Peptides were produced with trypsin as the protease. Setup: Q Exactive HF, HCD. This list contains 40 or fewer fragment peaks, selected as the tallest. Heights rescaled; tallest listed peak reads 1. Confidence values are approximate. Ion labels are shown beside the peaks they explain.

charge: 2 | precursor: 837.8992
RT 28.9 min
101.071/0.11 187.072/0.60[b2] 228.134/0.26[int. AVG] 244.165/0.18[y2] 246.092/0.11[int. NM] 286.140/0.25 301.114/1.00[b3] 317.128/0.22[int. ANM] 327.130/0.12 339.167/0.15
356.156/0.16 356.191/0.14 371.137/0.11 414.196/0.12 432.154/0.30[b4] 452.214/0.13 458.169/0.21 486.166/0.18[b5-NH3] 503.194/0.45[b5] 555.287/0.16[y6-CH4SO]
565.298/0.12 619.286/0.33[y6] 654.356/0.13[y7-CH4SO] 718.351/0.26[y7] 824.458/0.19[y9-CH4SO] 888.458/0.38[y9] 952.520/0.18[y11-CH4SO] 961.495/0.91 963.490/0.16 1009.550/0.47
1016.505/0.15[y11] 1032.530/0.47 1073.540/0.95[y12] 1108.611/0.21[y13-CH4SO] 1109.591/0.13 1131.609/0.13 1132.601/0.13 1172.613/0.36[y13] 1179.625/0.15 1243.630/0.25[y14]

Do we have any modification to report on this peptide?
Yes, modified as follows: oxidation on M15.

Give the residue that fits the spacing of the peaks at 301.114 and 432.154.
The observed gap, 131.040, agrees with the residue mass of methionine (M), 131.040.

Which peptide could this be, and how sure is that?
1. DANMAVGGAGIVGGM[Oxidation]NPK (almost certain)

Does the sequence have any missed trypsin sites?
Zero.

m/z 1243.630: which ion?
The peak at m/z 1243.630 belongs to y14, i.e. the last 14 residues (AVGGAGIVGGMNPK), charge 1+.